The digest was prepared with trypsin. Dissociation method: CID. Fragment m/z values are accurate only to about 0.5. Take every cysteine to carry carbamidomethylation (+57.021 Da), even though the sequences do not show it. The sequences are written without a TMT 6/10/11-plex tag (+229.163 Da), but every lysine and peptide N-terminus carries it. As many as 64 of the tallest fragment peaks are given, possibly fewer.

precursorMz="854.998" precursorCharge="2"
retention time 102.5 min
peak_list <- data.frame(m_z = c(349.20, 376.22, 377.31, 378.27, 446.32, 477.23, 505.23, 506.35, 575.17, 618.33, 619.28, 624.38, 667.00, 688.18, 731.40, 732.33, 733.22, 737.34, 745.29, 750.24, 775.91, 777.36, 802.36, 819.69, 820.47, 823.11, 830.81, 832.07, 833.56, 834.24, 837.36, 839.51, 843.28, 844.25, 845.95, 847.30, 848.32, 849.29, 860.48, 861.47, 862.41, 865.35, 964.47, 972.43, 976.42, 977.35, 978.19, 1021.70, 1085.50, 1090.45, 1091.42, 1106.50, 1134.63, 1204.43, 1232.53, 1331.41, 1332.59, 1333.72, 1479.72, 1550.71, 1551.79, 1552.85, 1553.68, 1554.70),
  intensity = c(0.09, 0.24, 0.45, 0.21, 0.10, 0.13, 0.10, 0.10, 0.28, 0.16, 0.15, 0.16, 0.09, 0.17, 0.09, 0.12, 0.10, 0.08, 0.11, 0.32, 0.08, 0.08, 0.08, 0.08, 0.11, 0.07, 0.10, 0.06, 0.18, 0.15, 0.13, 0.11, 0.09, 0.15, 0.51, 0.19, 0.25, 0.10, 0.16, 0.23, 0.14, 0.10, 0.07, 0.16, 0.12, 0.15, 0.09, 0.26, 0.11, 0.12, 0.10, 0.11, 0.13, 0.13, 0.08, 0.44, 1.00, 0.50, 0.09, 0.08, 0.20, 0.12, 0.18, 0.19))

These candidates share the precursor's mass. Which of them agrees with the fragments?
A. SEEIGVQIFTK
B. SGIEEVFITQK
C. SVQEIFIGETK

The answer is A.

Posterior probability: 99%
Ion assignments:
| m/z | ion |
|---|---|
| 376.22 | y1 |
| 446.32 | b2 |
| 477.23 | y2 |
| 575.17 | b3 |
| 624.38 | y3 |
| 688.18 | b4 |
| 737.34 | y4 |
| 745.29 | b5 |
| 844.25 | b6 |
| 845.95 | parent-H2O²⁺ |
| 865.35 | y5 |
| 964.47 | y6 |
| 972.43 | b7 |
| 1021.70 | y7 |
| 1085.50 | b8 |
| 1134.63 | y8 |
| 1232.53 | b9 |